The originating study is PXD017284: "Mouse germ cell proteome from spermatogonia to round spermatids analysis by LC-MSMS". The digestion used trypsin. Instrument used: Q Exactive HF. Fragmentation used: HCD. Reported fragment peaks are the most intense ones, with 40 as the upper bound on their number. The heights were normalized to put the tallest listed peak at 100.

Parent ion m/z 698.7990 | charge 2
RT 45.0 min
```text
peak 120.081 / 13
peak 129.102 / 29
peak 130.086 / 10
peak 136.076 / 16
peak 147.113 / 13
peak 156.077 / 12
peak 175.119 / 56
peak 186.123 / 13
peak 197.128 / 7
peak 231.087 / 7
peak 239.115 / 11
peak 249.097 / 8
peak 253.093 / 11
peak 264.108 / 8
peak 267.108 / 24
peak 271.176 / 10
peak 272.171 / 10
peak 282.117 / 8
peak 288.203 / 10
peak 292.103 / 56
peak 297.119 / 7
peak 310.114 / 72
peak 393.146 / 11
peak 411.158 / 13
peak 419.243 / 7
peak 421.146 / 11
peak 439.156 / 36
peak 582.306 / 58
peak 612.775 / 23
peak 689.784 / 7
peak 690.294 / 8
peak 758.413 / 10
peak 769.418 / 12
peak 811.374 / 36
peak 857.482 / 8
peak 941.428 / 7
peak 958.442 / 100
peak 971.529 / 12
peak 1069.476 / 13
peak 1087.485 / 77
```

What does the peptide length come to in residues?
Number of residues: 11.

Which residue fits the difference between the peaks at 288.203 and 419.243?
The spacing of 131.040 matches methionine (M), whose residue mass is 131.040.

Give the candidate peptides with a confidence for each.
1. GDHEFNDYMIR, probability 99%

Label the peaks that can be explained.
958.442  y7
1087.485  y8
310.114  b3
582.306  y4
175.119  y1
292.103  b3-H2O
811.374  y6
439.156  b4
267.108  internal HE
612.775  y9++
136.076  imm(Y)
1069.476  y8-H2O
411.158  a4
120.081  imm(F)
421.146  b4-H2O
239.115  internal HE-CO
253.093  internal DH
271.176  y2-NH3
288.203  y2
249.097  internal HE-H2O
282.117  a3
419.243  y3

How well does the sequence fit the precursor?
Against the calculated m/z of 698.8012, the error is -3.1 ppm.

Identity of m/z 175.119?
mz=175.119; ion=y1; description=the last residue (R), charge 1+